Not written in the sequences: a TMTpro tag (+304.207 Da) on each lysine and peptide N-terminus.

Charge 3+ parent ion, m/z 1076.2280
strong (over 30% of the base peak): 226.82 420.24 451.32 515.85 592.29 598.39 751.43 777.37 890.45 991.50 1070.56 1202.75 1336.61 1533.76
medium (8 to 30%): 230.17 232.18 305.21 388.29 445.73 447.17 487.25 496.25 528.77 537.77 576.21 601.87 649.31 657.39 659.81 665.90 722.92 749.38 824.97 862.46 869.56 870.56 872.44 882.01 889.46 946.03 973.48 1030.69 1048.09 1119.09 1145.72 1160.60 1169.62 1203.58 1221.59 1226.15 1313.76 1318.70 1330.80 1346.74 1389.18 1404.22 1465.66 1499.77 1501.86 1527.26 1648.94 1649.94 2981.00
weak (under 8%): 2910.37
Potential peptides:
#1 N(deam)GDGQITTEDELFGNQGDKFK (secure)
PTMs: deamidation on N1
Chemical formula: C122[13C]21H223N29[15N]6O48
Monoisotopic mass: 3225.6611 Da
Backbone bonds with an ion: 18 of 20
Peak assignments: 305.21 -> intact tag | 420.24 -> b1 | 447.17 -> internal-TTED | 451.32 -> y1 | 515.85 -> y3(2+) | 592.29 -> b3 | 598.39 -> y2 | 601.87 -> y5(2+) | 649.31 -> b4 | 657.39 -> y6-NH3(2+) | 665.90 -> y6(2+) | 722.92 -> y7(2+) | 749.38 -> a5 | 751.43 -> y8(2+) | 777.37 -> b5 | 824.97 -> y9(2+) | 862.46 -> a6 | 872.44 -> b6-H2O | 890.45 -> b6 | 946.03 -> y11(2+) | 973.48 -> b7-H2O | 991.50 -> b7 | 1030.69 -> y3 | 1070.56 -> precursor-NH3(3+) | 1145.72 -> y4 | 1160.60 -> y15-NH3(2+) | 1202.75 -> y5 | 1203.58 -> b9-H2O | 1221.59 -> b9 | 1313.76 -> y6-NH3 | 1330.80 -> y6 | 1336.61 -> b10 | 1404.22 -> y20(2+) | 1465.66 -> b11 | 1501.86 -> y8 | 1648.94 -> y9 | 1649.94 -> y9+i

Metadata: The sample was digested using trypsin. Recorded on Orbitrap Fusion Lumos.